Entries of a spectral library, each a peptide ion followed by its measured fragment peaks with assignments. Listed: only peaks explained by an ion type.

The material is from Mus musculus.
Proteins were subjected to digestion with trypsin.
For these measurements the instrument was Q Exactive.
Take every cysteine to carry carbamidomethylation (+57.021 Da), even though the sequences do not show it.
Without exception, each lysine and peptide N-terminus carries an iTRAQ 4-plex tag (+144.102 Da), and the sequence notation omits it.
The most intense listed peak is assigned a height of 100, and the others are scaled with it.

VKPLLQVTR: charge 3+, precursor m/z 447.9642
145.108 61 tag ion
158.092 32 y1-NH3
175.119 100 y1
183.149 14 internal PL-CO
211.144 14 internal PL
258.691 25 b2++
259.140 23 y2-NH3
276.167 14 y2
363.759 47 b4++
375.235 24 y3
420.302 20 b5++
486.266 14 y4-NH3
503.294 46 y4
516.376 13 b2
549.860 25 y8++
616.377 48 y5
726.514 14 b4
729.462 21 y6
826.515 98 y7
Confidence in the match: 0.99

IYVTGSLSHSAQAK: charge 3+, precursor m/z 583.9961
110.071 66 immonium H
136.076 33 immonium Y
145.108 68 tag ion
258.194 15 b1
291.215 100 y1
362.252 26 y2
421.257 18 b2
473.284 16 y3-NH3
520.326 20 b3
561.348 26 y4
648.380 51 y5
747.417 18 b6-H2O
765.430 17 b6
Confidence in the match: 0.99

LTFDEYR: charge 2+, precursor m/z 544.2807
120.081 7 immonium F
136.076 28 immonium Y
145.108 35 tag ion
158.092 21 y1-NH3
175.119 53 y1
230.198 14 a1
245.077 8 internal DE
258.193 16 b1
321.155 22 y2-NH3
338.182 100 y2
359.241 7 b2
364.150 10 internal TFD
392.145 6 internal FDE
449.214 6 y3-H2O
467.224 63 y3
478.315 6 a3
493.193 6 internal TFDE
506.310 7 b3
535.275 8 precursor-H2O++
565.225 6 y4-NH3
582.252 11 y4
621.336 51 b4
722.385 5 a5
729.320 24 y5
750.380 25 b5
830.368 98 y6
Confidence in the match: 0.99

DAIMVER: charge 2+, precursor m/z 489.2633
102.055 6 immonium E
104.053 6 immonium M
112.087 6 immonium R-NH3
145.109 17 tag ion
158.092 18 y1-NH3
175.119 100 y1
203.121 6 internal MV-CO
229.118 7 internal VE
231.116 6 internal MV
260.136 39 b1
287.135 18 y2-NH3
303.178 11 a2
304.162 9 y2
316.169 9 internal AIM
331.173 37 b2
386.203 11 y3-NH3
403.229 11 y3
416.263 21 a3
444.258 65 b3
517.243 8 y4-NH3
534.270 37 y4
547.303 7 a4
575.298 41 b4
647.354 21 y5
674.367 7 b5
718.392 73 y6
Confidence in the match: 0.99

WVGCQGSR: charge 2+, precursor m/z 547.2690
145.108 64 tag ion
158.092 15 y1-NH3
175.119 37 y1
303.194 7 a1
319.172 9 y3
331.189 32 b1
346.117 7 internal GCQ
430.205 9 y4-NH3
487.279 7 b3
607.261 8 y5
647.256 11 y6-NH3
664.283 60 y6
763.352 100 y7
Confidence in the match: 0.99